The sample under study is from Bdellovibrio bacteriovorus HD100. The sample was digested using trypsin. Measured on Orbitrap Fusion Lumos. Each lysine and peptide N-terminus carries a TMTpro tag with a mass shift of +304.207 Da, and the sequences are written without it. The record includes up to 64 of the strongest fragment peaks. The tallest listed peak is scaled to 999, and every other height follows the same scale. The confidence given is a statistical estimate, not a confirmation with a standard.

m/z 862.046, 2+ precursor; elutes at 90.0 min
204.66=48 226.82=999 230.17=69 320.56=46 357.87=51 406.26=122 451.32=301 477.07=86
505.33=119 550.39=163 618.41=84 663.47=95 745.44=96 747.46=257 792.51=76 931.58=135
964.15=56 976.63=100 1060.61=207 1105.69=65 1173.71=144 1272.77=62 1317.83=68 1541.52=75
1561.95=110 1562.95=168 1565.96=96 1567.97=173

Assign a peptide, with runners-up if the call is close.
TVLEIAELVK
Conf.: confident

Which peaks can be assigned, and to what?
451.32 -> y1, 550.39 -> y2, 663.47 -> y3, 792.51 -> y4, 976.63 -> y6, 1105.69 -> y7, 1317.83 -> y9, 406.26 -> b1, 505.33 -> b2, 618.41 -> b3, 747.46 -> b4, 931.58 -> b6, 1060.61 -> b7, 1173.71 -> b8, 1272.77 -> b9

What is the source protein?
Large ribosomal subunit protein bL12 (rplL, Q6MJ06), residues 16 to 25.

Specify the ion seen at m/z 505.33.
m/z 505.33 is assigned as b2, that is, the first 2 residues (TV), charge 1+.

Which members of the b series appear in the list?
b1, b2, b3, b4, b6, b7, b8 and b9.

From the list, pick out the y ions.
y1, y2, y3, y4, y6, y7 and y9.